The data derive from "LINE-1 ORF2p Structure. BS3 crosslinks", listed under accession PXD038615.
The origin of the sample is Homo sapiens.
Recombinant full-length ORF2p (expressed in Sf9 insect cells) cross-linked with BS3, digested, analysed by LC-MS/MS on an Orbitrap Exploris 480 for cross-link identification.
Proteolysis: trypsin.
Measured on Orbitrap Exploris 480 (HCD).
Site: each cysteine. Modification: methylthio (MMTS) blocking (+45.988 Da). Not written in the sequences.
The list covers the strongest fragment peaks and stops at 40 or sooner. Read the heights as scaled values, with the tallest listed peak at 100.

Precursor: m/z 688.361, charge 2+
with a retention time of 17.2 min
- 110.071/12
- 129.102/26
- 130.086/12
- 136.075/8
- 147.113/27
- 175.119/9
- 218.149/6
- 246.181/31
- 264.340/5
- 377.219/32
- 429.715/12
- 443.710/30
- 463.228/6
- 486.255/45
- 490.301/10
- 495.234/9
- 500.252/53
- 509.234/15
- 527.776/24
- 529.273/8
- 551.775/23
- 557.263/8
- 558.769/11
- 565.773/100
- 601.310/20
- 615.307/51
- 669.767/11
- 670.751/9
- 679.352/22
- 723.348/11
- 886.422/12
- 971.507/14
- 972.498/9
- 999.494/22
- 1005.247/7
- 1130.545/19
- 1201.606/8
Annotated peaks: 110.071: imm H, 129.102: y1-H2O, 130.086: y1-NH3, 136.075: imm Y, 147.113: y1, 246.181: y2, 377.219: y3, 443.710: b7^2+, 490.301: y4, 500.252: b8^2+, 529.273: b4, 557.263: b9-NH3^2+, 565.773: b9^2+, 601.310: y10-H2O^2+, 615.307: b10^2+, 679.352: prec-H2O^2+, 723.348: b6, 886.422: b7, 971.507: a8, 999.494: b8, 1130.545: b9, 1201.606: y10-H2O
Candidate: RDKEGHYIMVK
Match confidence: 99%
Modifications: none; Share of listed intensity explained: 73%; Bonds covered: 6 of 10; Measured neutral mass: 1374.707 Da